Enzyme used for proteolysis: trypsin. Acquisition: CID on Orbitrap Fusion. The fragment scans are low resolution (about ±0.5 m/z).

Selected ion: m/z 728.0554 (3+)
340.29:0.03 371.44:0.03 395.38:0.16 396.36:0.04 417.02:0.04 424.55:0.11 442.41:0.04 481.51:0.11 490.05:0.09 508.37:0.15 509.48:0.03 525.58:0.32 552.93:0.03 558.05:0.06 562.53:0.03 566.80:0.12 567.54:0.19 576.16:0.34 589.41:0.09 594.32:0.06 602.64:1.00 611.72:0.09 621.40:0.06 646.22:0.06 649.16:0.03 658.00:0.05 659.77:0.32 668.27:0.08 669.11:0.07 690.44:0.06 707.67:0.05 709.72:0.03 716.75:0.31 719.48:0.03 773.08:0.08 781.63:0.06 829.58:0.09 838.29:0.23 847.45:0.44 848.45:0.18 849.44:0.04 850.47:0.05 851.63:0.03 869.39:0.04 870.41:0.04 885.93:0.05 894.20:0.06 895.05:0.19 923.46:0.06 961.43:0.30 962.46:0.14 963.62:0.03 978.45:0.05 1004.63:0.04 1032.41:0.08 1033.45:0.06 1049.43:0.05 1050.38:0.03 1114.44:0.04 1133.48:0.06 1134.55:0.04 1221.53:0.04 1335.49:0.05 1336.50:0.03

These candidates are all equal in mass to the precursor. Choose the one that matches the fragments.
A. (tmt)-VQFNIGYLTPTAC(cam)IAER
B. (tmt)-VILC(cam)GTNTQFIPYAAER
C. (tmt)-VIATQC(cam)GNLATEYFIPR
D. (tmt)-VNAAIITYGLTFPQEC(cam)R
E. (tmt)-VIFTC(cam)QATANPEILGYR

E, i.e. (tmt)-VIFTC(cam)QATANPEILGYR.

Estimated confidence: 0.99
Fragment annotation: y11²⁺ or b9-H2O²⁺ (602.64) | y7 (847.45) | b8²⁺ (576.16) | b7²⁺ (525.58) | b10-H2O²⁺ (659.77) | b11²⁺ (716.75) | y8 (961.43) | b13²⁺ (838.29) | y10²⁺ (567.54) | y7 iso1 (848.45) | y3 (395.38) | y4 (508.37) | y8 iso1 (962.46) | b8-H2O²⁺ (566.80) | y7²⁺ or b2-H2O (424.55) | y8²⁺ (481.51) | b9²⁺ (611.72) | b6²⁺ or y4-H2O (490.05) | b3 (589.41) | y9 (1032.41) | y9 iso1 (1033.45) | y5 (621.40) | b12²⁺ (781.63) | b4 (690.44) | b7 (1049.43) | b5 (850.47) | b6 (978.45) | b16²⁺ (1004.63) | b2 (442.41) | y3 iso1 (396.36) | b9 (1221.53) | y4 iso1 (509.48) | b7 iso1 (1050.38) | b5 iso1 (851.63)